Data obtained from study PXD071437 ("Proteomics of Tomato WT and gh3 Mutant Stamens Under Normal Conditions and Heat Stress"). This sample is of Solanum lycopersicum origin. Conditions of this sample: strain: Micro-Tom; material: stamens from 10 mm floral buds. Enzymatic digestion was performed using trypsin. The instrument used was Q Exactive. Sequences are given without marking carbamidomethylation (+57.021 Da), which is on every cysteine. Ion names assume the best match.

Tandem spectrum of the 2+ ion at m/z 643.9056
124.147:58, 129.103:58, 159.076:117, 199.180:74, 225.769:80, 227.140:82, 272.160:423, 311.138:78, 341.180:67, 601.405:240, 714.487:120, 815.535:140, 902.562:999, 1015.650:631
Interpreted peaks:
- 601.405: y5
- 714.487: y6
- 815.535: y7
- 902.562: y8
- 1015.650: y9
- 159.076: b2
- 272.160: b3
Proposed peptide: SAILSTLSIIIR (firm, 99%)
PTMs: none; Matched intensity: 84%; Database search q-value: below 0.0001; Protein: TOG domain-containing protein (LOC101246338, A0A3Q7G4A9); Order not shown by the fragments: S1-A2, S8-R12